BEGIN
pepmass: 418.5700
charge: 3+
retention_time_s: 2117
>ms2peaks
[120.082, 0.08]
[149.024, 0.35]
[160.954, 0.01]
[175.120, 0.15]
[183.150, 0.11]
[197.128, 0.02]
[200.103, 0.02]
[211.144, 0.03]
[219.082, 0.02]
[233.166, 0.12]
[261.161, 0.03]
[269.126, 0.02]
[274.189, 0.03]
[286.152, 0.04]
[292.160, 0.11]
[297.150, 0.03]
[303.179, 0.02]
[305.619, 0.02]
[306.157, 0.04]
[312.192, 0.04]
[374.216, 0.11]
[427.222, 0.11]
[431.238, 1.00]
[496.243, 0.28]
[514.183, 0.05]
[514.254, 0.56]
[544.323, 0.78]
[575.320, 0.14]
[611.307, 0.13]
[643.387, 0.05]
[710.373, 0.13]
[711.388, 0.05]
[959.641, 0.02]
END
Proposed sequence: PITDSPVLGAQR
Confidence: 99%
Chemical formula: C54H92N16O18; Calculated mass: 1252.6776 Da; Intensity explained: 76%; Bond coverage: 10 of 11; Protein: Methionine adenosyltransferase 2 subunit beta (MAT2B, Q9NZL9); Position in protein: 278-289; Species: Homo sapiens; Residues the ladder does not order: P1-I2
Peak assignments:
175.120,y1
183.150,a2
197.128,int(PV)
200.103,int(AQ)
211.144,b2
286.152,y2-NH3
303.179,y2
312.192,b3
374.216,y3
427.222,b4
431.238,y4
496.243,b5-H2O
514.254,b5
544.323,y5
611.307,b6
643.387,y6
710.373,b7

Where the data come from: The material is from Homo sapiens. enzyme=trypsin. Fragmentation type: HCD.